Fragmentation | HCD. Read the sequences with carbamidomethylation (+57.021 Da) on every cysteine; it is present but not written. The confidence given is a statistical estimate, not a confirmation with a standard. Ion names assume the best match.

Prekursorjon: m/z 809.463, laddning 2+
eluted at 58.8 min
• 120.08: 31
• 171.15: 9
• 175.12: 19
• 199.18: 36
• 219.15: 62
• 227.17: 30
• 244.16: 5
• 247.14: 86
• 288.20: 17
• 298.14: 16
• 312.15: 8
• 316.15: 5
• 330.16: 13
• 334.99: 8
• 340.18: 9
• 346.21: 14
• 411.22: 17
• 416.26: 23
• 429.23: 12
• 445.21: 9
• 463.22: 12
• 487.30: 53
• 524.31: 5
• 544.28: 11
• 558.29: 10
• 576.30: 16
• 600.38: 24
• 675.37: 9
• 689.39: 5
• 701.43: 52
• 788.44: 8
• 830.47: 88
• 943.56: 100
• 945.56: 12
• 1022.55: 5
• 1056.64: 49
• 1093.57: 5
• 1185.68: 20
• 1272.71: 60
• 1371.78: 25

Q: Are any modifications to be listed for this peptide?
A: No, none.

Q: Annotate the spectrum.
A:
| m/z | ion |
|---|---|
| 175.12 | y1+ +R |
| 288.20 | y2+ +L |
| 416.26 | y3+ +Q |
| 487.30 | y4+ +A |
| 600.38 | y5+ +L |
| 701.43 | y6+ +T |
| 830.47 | y7+ +E |
| 943.56 | y8+ +L |
| 1056.64 | y9+ +L |
| 1185.68 | y10+ +E |
| 1272.71 | y11+ +S |
| 1371.78 | y12+ +V |
| 247.14 | b2+ +VF |
| 346.21 | b3+ +V |
| 675.37 | b6+ +SEL |
| 544.28 | b5-H2O+ |
| 219.15 | a2+ |
| 199.18 | int(LL-CO) |
| 227.17 | int(LL) |
| 298.14 | int(VSE-H2O) |
| 312.15 | int(SEL-H2O) |
| 316.15 | int(VSE) |
| 330.16 | int(SEL) |
| 429.23 | int(VSEL) |
| 463.22 | int(FVSE) |
| 120.08 | imm F |

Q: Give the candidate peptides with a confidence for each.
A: {"VFVSELLETLAQLR": 0.99}

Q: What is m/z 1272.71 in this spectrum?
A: The peak at m/z 1272.71 is assigned to y11+, which represents the last 11 residues (SELLETLAQLR), charge 1+.

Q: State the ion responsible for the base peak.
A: Assignment for m/z 943.56: y8+, i.e. the last 8 residues (LETLAQLR), charge 1+.

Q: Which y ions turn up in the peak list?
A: y1, y2, y3, y4, y5, y6, y7, y8, y9, y10, y11 and y12.

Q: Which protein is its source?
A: Enoyl-CoA hydratase domain-containing protein 2, mitochondrial (ECHDC2, Q86YB7), residues 59 to 72.